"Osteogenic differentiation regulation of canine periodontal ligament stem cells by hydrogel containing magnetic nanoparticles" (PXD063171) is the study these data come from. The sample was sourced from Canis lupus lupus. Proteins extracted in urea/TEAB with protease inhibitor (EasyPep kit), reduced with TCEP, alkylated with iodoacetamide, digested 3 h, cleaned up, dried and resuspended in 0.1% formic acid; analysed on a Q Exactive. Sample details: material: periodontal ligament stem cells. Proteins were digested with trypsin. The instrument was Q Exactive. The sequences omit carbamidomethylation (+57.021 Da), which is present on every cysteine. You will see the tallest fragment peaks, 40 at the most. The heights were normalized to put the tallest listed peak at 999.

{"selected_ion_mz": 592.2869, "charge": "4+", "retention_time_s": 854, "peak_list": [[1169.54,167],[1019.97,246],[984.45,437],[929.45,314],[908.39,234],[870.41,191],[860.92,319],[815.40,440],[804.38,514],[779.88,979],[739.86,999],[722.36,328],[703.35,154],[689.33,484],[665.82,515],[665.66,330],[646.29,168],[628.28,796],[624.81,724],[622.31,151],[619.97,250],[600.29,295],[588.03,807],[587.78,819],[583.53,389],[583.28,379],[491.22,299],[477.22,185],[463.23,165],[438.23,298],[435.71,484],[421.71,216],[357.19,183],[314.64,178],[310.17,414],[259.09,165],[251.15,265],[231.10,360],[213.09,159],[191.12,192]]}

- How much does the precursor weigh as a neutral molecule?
  With 1.00728 as the proton mass, (m/z − 1.00728) × 4 = 2365.118 Da.

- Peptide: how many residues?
  Its length is 20 residues.

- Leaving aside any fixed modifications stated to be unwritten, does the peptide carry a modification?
  No.

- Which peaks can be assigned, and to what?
  231.10 = a(2) | 251.15 = int. LH | 259.09 = b(2) | 310.17 = y(2) | 314.64 = b(5)-H2O++ | 435.71 = b(7)-H2O++ | 438.23 = y(4) | 491.22 = b(4)-H2O | 587.78 = prec-H2O++++ | 588.03 = prec-NH3++++ | 619.97 = y(16)+++ | 624.81 = y(11)++ | 628.28 = b(5)-H2O | 646.29 = b(5) | 665.66 = y(17)+++ | 689.33 = y(12)++ | 703.35 = y(18)+++ | 739.86 = y(13)++ | 804.38 = y(14)++ | 860.92 = y(15)++ | 870.41 = b(7)-H2O | 908.39 = y(8) | 929.45 = y(16)++ | 984.45 = b(17)-H2O++ | 1019.97 = b(18)-H2O++

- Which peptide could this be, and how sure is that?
    EELHHLETEALRPEEDGAYK (near certain)